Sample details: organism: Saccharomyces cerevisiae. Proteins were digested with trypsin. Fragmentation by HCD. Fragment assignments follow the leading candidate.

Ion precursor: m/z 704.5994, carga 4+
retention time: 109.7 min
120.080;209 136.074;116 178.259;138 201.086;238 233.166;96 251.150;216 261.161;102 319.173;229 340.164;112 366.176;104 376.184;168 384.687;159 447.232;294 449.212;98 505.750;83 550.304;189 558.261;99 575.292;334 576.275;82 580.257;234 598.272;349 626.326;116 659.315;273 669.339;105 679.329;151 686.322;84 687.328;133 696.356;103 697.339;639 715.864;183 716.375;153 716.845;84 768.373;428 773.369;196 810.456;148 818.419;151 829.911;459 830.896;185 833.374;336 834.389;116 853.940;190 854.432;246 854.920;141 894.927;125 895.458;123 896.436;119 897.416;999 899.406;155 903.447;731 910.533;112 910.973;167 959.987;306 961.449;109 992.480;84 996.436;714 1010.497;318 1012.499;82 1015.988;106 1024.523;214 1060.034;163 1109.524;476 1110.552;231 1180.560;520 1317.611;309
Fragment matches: 319.17 [y3 +GSR]; 447.23 [y4 +Q]; 575.29 [y5 +Q]; 833.37 [y7 +EE]; 996.44 [y8 +Y]; 1109.52 [y9 +I]; 1180.56 [y10 +A]; 1317.61 [y11 +H]; 659.32 [y11 2+]; 715.86 [y12 2+ +I]; 773.37 [y13 2+ +D]; 829.91 [y14 2+ +L]; 903.45 [y15 2+ +F]; 959.99 [y16 2+ +L]; 1024.52 [y17 2+ +E]; 1060.03 [y18 2+ +A]; 251.15 [b2 +HL]; 366.18 [b3 +N[Deamidated]]; 598.27 [b5 +MT]; 697.34 [b6 +V]; 768.37 [b7 +A]; 384.69 [b7 2+]; 897.42 [b8 +E]; 449.21 [b8 2+]; 1010.50 [b9 +L]; 505.75 [b9 2+]; 818.42 [b14 2+]; 853.94 [b15 2+ +A]; 558.26 [y5-NH3]; 686.32 [y6-H2O]; 894.93 [y15-NH3 2+]; 1015.99 [y17-NH3 2+]; 580.26 [b5-H2O]; 679.33 [b6-H2O]; 340.16 [b6-H2O 2+]; 992.48 [b9-H2O]; 669.34 [a6]; 201.09 [internal AE]; 233.17 [internal LF-CO]; 261.16 [internal LF]; 120.08 [imm(F)]; 136.07 [imm(Y)]
Possible identities:
1) HLN[Deamidated]MTVAELFLDIHAIYEEQQGSR, probability 0.98
PTMs: deamidation on N3
Elemental formula: C124H191N33O40S
Calculated mass: 2814.3647 Da
Error: +1.4 ppm
Matched intensity: 79%
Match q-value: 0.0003
Measured neutral mass: 2814.368 Da
Stretches of unproven order: H1-L2, M4-T5, G22-R24